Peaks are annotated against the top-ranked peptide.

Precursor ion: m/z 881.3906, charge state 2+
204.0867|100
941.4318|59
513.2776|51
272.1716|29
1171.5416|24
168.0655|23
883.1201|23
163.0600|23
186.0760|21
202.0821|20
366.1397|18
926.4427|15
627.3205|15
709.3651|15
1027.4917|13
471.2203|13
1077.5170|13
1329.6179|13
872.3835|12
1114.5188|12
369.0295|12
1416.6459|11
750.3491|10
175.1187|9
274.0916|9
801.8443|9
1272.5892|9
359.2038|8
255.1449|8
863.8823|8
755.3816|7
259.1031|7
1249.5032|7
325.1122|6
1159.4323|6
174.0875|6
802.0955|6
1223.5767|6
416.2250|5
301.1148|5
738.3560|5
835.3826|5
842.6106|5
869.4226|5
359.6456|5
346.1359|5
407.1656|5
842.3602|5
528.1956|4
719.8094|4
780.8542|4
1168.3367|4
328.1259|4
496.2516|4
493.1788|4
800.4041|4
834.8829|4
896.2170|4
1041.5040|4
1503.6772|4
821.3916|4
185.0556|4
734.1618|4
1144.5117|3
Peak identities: 175.12 y1+ +R, 272.17 y2+ +P, 513.28 y5+ +SGP, 1416.65 y13+, 346.14 b4+, 1249.50 b12+, 255.14 y2-NH3+, 496.25 y5-NH3+, 328.13 b4-H2O+, 872.38 precursor-H2O++
Leading candidate: SGSNWGRGSNMN[Deamidated]SGPPR
P(correct): 0.65

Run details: The proteins underwent trypsin digestion. Fragmentation was carried out by HCD.